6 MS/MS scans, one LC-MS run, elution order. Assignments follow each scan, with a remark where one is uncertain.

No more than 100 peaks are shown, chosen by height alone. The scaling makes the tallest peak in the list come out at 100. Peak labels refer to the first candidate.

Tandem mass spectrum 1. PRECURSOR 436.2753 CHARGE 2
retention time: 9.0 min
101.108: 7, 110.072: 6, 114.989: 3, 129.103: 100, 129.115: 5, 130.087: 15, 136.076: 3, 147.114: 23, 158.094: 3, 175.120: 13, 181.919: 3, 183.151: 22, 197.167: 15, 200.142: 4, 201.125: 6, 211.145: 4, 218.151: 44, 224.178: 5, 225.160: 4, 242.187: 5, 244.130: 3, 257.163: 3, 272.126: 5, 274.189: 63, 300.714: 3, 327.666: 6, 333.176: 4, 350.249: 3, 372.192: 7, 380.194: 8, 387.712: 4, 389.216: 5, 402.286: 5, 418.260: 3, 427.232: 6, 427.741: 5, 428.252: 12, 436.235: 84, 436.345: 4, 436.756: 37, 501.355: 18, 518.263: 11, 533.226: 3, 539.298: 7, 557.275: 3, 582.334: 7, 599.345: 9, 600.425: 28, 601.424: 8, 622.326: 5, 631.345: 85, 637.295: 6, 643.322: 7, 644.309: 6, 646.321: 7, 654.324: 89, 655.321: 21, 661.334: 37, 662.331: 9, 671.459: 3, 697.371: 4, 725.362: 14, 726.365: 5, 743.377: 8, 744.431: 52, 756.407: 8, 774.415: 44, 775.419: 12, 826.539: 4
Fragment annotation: no assignments
Ranked matches: not identified

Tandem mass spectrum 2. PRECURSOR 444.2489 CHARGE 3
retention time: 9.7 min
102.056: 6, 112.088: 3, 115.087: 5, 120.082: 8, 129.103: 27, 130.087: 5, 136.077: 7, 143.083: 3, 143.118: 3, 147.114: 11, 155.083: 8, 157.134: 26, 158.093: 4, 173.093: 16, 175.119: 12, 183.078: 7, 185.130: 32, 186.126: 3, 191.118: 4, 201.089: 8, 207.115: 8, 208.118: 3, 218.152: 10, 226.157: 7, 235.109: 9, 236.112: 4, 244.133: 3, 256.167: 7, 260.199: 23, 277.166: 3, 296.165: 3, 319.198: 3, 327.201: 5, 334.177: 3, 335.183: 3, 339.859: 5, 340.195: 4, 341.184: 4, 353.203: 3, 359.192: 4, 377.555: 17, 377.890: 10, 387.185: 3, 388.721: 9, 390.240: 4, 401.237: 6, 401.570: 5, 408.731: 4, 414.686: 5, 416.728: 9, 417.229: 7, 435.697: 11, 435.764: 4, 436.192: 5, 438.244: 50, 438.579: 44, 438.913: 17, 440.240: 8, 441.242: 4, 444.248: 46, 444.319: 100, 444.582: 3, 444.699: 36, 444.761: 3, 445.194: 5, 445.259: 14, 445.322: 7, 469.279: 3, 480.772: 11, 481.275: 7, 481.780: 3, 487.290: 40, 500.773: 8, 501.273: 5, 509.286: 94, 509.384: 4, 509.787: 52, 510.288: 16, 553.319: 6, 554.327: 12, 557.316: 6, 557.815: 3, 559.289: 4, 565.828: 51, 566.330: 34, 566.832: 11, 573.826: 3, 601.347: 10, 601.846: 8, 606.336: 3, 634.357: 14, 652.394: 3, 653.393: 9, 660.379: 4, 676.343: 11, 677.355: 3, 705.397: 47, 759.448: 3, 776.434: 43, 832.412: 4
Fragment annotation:
| m/z | ion |
|---|---|
| 175.119 | y1 |
| 676.343 | y6 |
| 416.728 | y7++ |
| 480.772 | y8++ |
| 509.286 | y9++ |
| 339.859 | y9+++ |
| 565.828 | y10++ |
| 377.555 | y10+++ |
| 601.347 | y11++ |
| 201.089 | b2 |
| 158.093 | y1-NH3 |
| 500.773 | y9-NH3++ |
| 557.316 | y10-NH3++ |
| 183.078 | b2-H2O |
| 296.165 | b3-H2O |
| 319.198 | b6-H2O++ |
| 102.056 | a1 |
| 173.093 | a2 |
| 438.244 | precursor-H2O+++ |
| 444.248 | precursor+++ |
| 112.088 | immonium R-NH3 |
| 120.082 | immonium F |
| 340.195 | y9+++ iso1 |
| 377.890 | y10+++ iso1 |
| 417.229 | y7++ iso1 |
| 438.579 | precursor-H2O+++ iso1 |
| 438.913 | precursor-H2O+++ iso2 |
| 444.582 | precursor+++ iso1 |
| 481.275 | y8++ iso1 |
| 481.780 | y8++ iso2 |
| 501.273 | y9-NH3++ iso1 |
| 509.787 | y9++ iso1 |
| 510.288 | y9++ iso2 |
| 557.815 | y10-NH3++ iso1 |
| 566.330 | y10++ iso1 |
| 566.832 | y10++ iso2 |
| 601.846 | y11++ iso1 |
Ranked matches:
#1 EALGKRPGEAFR	0.98
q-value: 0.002
Another precursor seems to contribute: AYVLHAGR/2 at m/z 443.75, with b2 235.109, b3 334.177, y4 440.240, y5 553.319, y6 652.394

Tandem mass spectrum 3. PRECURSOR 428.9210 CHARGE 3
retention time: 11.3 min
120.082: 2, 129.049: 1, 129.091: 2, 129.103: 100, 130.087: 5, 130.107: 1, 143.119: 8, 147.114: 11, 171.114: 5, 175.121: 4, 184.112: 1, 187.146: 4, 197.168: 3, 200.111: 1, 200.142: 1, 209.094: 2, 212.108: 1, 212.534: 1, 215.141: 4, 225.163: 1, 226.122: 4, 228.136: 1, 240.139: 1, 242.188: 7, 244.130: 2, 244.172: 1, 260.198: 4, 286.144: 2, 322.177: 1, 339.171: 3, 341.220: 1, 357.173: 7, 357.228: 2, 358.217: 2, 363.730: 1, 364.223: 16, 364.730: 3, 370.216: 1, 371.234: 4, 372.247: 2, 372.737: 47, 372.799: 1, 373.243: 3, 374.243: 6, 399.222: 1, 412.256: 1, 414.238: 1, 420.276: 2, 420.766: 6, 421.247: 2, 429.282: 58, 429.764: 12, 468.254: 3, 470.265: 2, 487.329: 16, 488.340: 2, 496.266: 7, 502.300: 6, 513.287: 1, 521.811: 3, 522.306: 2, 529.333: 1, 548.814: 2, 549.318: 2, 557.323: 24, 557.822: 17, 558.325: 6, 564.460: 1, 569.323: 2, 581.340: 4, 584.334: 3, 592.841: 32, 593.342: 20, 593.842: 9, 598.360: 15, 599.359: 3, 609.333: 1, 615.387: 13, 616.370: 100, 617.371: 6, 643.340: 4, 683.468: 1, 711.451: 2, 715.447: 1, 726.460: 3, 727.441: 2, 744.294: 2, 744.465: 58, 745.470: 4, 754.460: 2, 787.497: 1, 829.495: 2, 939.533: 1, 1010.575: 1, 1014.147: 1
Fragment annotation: no assignments
Ranked matches: none found

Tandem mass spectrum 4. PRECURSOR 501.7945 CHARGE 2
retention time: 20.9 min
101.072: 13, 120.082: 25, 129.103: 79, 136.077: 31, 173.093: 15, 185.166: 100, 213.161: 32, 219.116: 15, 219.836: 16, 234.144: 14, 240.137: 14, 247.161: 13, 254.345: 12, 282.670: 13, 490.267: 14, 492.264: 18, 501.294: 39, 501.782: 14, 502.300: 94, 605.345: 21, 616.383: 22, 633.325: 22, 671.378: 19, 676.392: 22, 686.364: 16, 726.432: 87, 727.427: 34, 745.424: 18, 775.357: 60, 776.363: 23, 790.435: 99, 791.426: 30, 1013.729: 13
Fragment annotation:
| m/z | ion |
|---|---|
| 492.264 | y4 |
| 605.345 | y5 |
| 676.392 | y6 |
| 790.435 | y7 |
| 213.161 | b2 |
| 726.432 | y7-CH4SO |
| 185.166 | a2 |
Ranked matches:
#1 LVNALM[Oxidation]VRA	0.85
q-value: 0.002

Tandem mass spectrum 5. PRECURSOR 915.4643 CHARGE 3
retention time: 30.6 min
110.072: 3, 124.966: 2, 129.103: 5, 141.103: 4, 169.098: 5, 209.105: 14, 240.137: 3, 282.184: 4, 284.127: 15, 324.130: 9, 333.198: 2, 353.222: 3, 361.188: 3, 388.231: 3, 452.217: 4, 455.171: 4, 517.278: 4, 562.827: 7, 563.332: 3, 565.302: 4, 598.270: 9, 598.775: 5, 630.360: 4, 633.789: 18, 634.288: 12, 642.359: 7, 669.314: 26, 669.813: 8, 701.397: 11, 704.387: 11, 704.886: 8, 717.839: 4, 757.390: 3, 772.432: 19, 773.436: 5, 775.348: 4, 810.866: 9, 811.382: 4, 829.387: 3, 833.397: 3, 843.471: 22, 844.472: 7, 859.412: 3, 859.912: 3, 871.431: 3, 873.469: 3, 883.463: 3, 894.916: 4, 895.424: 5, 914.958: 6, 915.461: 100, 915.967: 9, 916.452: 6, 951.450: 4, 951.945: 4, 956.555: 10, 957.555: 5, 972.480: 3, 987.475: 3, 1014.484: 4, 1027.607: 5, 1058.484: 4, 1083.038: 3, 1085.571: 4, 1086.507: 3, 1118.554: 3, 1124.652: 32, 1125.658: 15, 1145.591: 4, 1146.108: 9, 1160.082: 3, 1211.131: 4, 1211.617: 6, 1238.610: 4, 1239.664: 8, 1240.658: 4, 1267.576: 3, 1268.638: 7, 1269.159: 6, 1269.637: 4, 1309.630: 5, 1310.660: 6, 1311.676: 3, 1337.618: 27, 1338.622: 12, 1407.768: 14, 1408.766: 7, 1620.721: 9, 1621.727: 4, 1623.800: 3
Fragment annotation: no assignments
Ranked matches: no peptide assigned

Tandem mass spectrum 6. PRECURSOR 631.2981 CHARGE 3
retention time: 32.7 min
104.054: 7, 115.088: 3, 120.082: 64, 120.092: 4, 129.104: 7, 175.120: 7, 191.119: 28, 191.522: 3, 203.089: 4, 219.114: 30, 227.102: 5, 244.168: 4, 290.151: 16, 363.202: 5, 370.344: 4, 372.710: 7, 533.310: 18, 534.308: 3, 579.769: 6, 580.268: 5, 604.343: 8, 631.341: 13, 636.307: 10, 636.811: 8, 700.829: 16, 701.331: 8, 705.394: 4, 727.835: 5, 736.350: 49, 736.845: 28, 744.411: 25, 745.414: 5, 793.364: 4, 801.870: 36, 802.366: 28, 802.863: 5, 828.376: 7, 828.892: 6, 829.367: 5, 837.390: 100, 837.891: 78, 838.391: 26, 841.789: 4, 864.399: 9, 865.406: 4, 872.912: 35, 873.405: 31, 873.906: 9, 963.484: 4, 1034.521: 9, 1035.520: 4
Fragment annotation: no assignments
Ranked matches: none found

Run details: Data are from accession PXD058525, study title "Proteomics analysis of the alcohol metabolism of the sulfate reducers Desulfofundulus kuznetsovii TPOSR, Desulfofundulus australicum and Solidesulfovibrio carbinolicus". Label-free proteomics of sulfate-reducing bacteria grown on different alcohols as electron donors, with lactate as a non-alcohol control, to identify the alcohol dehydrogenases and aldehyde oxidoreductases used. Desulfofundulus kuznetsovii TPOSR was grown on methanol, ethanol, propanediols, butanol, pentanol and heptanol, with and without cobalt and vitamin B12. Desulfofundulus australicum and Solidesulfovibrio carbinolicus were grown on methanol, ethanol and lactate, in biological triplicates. The protease used was trypsin. MS/MS on Orbitrap Exploris 480, fragmentation by HCD.